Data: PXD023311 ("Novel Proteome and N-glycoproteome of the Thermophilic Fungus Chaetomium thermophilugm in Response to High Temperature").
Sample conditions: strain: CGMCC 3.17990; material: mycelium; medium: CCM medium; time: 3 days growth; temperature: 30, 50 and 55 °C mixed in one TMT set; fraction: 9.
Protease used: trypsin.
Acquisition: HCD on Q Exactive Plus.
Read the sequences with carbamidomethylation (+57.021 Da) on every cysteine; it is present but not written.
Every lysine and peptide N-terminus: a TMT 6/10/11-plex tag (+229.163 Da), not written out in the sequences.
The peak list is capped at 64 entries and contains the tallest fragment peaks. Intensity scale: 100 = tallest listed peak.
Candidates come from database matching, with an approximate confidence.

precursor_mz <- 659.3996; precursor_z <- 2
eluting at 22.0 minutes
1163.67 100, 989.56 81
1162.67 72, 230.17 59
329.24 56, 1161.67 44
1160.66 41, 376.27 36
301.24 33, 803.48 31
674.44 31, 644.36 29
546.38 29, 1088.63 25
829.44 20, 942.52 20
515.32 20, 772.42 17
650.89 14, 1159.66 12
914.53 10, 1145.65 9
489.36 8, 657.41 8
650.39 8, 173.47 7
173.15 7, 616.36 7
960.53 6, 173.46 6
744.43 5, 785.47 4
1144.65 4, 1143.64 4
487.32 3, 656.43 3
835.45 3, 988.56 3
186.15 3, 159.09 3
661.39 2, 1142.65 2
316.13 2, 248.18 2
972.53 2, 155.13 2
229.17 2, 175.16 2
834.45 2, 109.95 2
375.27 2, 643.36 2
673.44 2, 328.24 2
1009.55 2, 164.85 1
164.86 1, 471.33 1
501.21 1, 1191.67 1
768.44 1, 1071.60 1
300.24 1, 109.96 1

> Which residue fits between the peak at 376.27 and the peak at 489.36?
The two peaks differ by 113.09; this matches leucine or isoleucine (L/I), residue mass 113.08.

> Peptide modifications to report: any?
No reportable modification.

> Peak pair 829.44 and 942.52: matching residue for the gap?
The interval measures 113.08 and matches leucine or isoleucine (L/I), residue mass 113.08.

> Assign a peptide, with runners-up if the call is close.
VWEQGIK
P(correct): 99%

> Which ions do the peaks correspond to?
376.27 y1 | 489.36 y2 | 546.38 y3 | 674.44 y4 | 803.48 y5 | 989.56 y6 | 329.24 b1 | 515.32 b2 | 644.36 b3 | 772.42 b4 | 829.44 b5 | 942.52 b6 | 656.43 y4-H2O | 657.41 y4-NH3 | 785.47 y5-H2O | 972.53 y6-NH3 | 301.24 a1 | 487.32 a2 | 616.36 a3 | 744.43 a4 | 914.53 a6 | 650.39 precursor-H2O++ | 650.89 precursor-NH3++ | 316.13 int(WE) | 501.21 int(WEQG) | 159.09 imm(W) | 230.17 cleaved tag

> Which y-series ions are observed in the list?
y1, y2, y3, y4, y5 and y6.

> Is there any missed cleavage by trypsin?
No.

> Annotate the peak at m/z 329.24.
m/z 329.24: b1, the first residue (V), charge 1+.